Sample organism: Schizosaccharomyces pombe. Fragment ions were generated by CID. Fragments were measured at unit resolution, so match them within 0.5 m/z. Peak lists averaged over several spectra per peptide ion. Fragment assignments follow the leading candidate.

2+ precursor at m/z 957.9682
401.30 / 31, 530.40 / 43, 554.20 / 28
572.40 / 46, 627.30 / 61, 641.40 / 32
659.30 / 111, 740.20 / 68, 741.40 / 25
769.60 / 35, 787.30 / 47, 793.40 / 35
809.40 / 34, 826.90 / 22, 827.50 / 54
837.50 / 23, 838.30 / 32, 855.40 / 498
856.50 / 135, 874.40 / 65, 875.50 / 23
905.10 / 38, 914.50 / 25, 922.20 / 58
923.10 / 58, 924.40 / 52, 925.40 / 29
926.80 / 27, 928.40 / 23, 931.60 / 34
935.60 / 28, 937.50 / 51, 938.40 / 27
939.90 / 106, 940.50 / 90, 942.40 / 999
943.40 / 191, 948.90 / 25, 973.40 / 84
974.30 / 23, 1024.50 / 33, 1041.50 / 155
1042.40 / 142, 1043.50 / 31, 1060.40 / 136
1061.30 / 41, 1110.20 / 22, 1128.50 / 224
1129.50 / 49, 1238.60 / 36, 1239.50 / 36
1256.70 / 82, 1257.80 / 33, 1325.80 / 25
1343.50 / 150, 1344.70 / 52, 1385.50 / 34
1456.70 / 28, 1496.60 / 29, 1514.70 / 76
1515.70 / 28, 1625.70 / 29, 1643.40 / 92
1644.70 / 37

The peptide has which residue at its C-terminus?
R, arginine.

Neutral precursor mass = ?
Applying (m/z − 1.00728) × 2 yields 1913.922 Da.

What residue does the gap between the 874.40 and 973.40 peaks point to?
The gap is 99.00, which matches valine (V), residue mass 99.07.

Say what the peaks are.
401.30 -> y3, 855.40 -> y7, 942.40 -> y8, 1041.50 -> y9, 1128.50 -> y10, 1343.50 -> y12, 1456.70 -> y13, 793.40 -> y14^2, 914.50 -> y16^2, 572.40 -> b5, 787.30 -> b7, 874.40 -> b8, 973.40 -> b9, 1060.40 -> b10, 1514.70 -> b14, 838.30 -> y7-NH3, 924.40 -> y8-H2O, 1024.50 -> y9-NH3, 554.20 -> b5-H2O, 1496.60 -> b14-H2O, 1625.70 -> b15-H2O, 659.30 -> y5 or b6, 1256.70 -> b12 or y11, 948.90 -> precursor-H2O^2, 856.50 -> y7 13C, 875.50 -> b8 13C, 943.40 -> y8 13C, 974.30 -> b9 13C, 1061.30 -> b10 13C, 1129.50 -> y10 13C, 1344.70 -> y12 13C, 1515.70 -> b14 13C

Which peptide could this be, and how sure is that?
#1 SLEEISQSVSPVEEEPR | 99%

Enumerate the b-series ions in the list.
b5, b7, b8, b9, b10 and b14.

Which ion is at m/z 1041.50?
The peak at m/z 1041.50 comes from y9, that is, the last 9 residues (VSPVEEEPR), charge 1+.

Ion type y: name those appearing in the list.
y3, y7, y8, y9, y10, y12, y13, y14 and y16.

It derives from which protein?
Probable choline-phosphate cytidylyltransferase (SPCC1827.02c, O74975), residues 62 to 78.